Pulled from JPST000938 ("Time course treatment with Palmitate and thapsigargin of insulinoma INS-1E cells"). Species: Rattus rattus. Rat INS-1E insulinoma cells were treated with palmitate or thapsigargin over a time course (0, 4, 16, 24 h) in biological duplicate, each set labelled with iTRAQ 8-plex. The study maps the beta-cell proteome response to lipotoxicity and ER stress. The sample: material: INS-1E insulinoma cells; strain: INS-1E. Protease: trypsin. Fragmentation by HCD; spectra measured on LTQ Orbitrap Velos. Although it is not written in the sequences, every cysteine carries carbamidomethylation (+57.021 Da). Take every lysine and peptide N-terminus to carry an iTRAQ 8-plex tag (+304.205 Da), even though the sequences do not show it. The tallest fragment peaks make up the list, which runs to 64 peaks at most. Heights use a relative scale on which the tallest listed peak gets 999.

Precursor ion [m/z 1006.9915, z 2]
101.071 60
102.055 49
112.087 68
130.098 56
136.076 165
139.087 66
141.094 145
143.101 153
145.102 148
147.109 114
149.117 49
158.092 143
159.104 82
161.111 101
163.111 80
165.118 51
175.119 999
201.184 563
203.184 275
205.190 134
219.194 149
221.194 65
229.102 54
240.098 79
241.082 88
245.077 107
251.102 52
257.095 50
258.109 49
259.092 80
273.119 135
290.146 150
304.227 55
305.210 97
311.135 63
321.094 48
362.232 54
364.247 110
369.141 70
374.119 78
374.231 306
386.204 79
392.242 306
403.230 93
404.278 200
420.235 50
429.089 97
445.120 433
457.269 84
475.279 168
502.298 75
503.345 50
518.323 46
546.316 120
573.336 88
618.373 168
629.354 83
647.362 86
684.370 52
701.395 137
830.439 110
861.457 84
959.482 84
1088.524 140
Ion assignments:
m/z 175.119: y1+
m/z 290.146: y2+
m/z 403.230: y3+
m/z 502.298: y4+
m/z 573.336: y5+
m/z 701.395: y6+
m/z 830.439: y7+
m/z 959.482: y8+
m/z 1088.524: y9+
m/z 392.242: b1+
m/z 158.092: y1-NH3+
m/z 273.119: y2-NH3+
m/z 386.204: y3-NH3+
m/z 684.370: y6-NH3+
m/z 475.279: b2-CH4SO+
m/z 546.316: b3-CH4SO+
m/z 647.362: b4-CH4SO+
m/z 861.457: b6-CH4SO+
m/z 364.247: a1+
m/z 374.119: int DEE
m/z 101.071: immonium Q
m/z 102.055: immonium E
m/z 112.087: immonium R-NH3
m/z 305.210: intact tag
Best candidate: SM[Oxidation]ATVDEEEQAVLDR (prob. 0.99)
Modifications: oxidation on M2
Elemental formula: C75[13C]7H137N22[15N]O33S
Monoisotopic mass: 2011.9675 Da
Precursor error: +0.5 ppm
Explained intensity: 42%
Bonds covered: 10 of 14
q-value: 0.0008
Precursor neutral mass: 2011.968 Da